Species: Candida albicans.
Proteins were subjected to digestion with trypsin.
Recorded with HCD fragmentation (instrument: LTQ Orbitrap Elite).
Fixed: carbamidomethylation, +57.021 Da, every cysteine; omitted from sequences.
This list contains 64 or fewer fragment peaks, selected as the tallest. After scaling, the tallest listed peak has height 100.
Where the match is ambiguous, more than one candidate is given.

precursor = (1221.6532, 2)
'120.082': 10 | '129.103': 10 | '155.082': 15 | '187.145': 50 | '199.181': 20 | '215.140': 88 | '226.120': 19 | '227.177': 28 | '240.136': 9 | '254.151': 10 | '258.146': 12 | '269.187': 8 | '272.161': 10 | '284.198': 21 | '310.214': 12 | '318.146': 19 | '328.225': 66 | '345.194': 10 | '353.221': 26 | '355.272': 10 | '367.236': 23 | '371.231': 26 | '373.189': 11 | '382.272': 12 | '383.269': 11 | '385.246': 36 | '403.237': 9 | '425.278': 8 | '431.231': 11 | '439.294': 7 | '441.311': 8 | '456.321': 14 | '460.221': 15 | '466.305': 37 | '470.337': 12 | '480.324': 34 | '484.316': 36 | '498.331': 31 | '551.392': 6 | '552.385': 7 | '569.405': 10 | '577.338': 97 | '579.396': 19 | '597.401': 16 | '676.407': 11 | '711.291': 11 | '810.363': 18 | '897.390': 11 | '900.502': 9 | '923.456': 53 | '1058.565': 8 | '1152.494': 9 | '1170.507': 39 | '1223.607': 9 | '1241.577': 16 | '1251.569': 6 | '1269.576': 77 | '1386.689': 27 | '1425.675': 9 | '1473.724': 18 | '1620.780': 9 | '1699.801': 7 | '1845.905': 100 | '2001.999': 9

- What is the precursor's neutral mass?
  From (m/z − 1.00728) × 2 we get 2441.292 Da.

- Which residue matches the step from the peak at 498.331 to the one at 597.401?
  The step is 99.070; valine (V) has residue mass 99.068 and matches it.

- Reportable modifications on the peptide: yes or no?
  No modifications to list.

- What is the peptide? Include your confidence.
  TILIGVPGAFSPACSASHVPGYIK - confident, 99%

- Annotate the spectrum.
  120.08 is immonium F | 129.10 is y1-H2O | 155.08 is internal PG | 187.15 is a2 | 199.18 is internal IL-CO | 215.14 is b2 | 226.12 is internal PGA | 227.18 is internal IL | 254.15 is internal GVP | 284.20 is internal LIG | 310.21 is b3-H2O | 318.15 is internal PGY | 328.23 is b3 | 367.24 is internal IGVP | 373.19 is internal PGAF | 383.27 is internal LIGV | 431.23 is internal PGYI | 441.31 is b4 | 460.22 is internal PGAFS | 470.34 is a5 | 480.32 is b5-H2O | 498.33 is b5 | 569.41 is a6 | 577.34 is y5 | 579.40 is b6-H2O | 597.40 is b6 | 676.41 is y6 | 900.50 is y8 | 923.46 is y18 2+ | 1058.57 is y10 | 1386.69 is y13 | 1473.72 is y14 | 1620.78 is y15 | 1845.91 is y18 | 2002.00 is y20